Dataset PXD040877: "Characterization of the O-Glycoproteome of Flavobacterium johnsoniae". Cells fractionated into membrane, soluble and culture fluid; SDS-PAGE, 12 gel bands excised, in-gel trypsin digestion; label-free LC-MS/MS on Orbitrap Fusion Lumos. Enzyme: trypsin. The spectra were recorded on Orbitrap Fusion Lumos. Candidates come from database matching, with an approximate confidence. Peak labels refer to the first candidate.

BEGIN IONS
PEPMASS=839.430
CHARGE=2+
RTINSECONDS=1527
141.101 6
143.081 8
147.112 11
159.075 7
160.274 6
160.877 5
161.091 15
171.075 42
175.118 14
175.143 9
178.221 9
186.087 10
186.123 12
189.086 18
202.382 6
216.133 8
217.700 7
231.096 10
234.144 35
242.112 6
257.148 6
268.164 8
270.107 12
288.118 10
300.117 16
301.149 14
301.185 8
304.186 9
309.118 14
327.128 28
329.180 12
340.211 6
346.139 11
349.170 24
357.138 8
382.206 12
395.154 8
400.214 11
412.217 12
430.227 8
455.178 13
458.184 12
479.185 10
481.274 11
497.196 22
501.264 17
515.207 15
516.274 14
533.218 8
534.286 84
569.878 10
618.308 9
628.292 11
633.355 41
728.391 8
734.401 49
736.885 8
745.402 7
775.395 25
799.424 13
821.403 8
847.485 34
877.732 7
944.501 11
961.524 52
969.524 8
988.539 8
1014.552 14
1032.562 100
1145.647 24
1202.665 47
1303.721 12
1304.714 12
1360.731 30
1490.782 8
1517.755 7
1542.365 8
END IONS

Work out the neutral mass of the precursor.
1676.845 Da, where the mass equals 2 times (m/z − 1.00728).

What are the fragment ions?
- 147.112: y1 +K
- 234.144: y2 +S
- 349.170: y3 +D
- 534.286: y4 +K[+57.0215]
- 633.355: y5 +V
- 734.401: y6 +T
- 847.485: y7 +L
- 961.524: y8 +N
- 1032.562: y9 +A
- 1145.647: y10 +I
- 1202.665: y11 +G
- 1303.721: y12 +T
- 1360.731: y13 +G
- 189.086: b2 +ST
- 533.218: b6
- 216.133: y2-H2O
- 516.274: y4-H2O
- 944.501: y8-NH3
- 1014.552: y9-H2O
- 736.885: y14-NH3^2
- 171.075: b2-H2O
- 300.117: b3-H2O
- 357.138: b4-H2O
- 458.184: b5-H2O
- 515.207: b6-H2O
- 628.292: b7-H2O
- 161.091: a2
- 159.075: GT internal
- 186.087: AN internal
- 231.096: TE internal
- 270.107: TEG-H2O internal
- 288.118: TEG internal
- 301.149: K[+57.0215]D internal
- 329.180: NLT internal
- 400.214: VK[+57.0215]D internal
- 501.264: TVK[+57.0215]D internal
- 1304.714: y12 M+1

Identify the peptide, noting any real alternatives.
STEGTGIANLTVK[+57.0215]DSK
Posterior probability: 90%
Not ruled out: none

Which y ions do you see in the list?
y1, y2, y3, y4, y5, y6, y7, y8, y9, y10, y11, y12 and y13.

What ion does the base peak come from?
m/z 1032.562 is identified as y9, representing the last 9 residues (ANLTVKDSK), charge 1+.

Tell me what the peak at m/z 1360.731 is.
The ion observed at m/z 1360.731 is y13. It represents the last 13 residues (GTGIANLTVKDSK), charge 1+.